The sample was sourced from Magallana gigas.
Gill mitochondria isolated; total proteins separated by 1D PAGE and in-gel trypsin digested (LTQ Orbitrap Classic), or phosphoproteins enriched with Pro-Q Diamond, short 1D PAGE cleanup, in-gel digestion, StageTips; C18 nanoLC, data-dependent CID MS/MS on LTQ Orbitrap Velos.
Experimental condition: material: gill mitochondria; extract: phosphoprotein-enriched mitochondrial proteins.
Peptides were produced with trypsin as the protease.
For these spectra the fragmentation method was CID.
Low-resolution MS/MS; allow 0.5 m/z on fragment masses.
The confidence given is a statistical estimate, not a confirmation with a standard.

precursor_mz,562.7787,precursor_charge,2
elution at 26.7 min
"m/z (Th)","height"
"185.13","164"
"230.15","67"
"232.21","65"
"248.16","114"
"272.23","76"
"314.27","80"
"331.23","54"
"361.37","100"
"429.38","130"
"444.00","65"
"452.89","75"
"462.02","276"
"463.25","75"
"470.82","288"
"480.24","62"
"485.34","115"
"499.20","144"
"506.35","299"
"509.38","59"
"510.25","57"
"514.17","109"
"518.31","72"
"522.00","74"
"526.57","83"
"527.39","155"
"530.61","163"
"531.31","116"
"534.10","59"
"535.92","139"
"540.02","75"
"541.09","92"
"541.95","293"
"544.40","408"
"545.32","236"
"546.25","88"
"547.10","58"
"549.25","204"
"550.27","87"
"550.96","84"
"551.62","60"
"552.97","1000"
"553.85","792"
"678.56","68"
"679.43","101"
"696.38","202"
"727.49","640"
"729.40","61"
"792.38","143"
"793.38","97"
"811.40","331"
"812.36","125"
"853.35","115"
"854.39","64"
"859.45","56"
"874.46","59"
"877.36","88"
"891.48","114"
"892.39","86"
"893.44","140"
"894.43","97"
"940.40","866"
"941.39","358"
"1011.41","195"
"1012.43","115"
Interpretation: IAEDM[Oxidation]STITK (prob. 99%)
Molecular formula: C46H81N11O19S; Matched intensity: 35%; Bond coverage: 7 of 9; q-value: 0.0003; Order taken from the database: S6-T7, T9-K10
Peak assignments:
b2+	185.13
y2-H2O+	230.15
y2+	248.16
b3+	314.27
y3+	361.37
y8++	470.82
y9++	506.35
y5-H2O+	531.31
y5+	549.25
y5+ isotope	550.27
y6+	696.38
y7+	811.40
y7+ isotope	812.36
b8-H2O+	859.45
b8+	877.36
y8+	940.40
y8+ isotope	941.39
y9+	1011.41
y9+ isotope	1012.43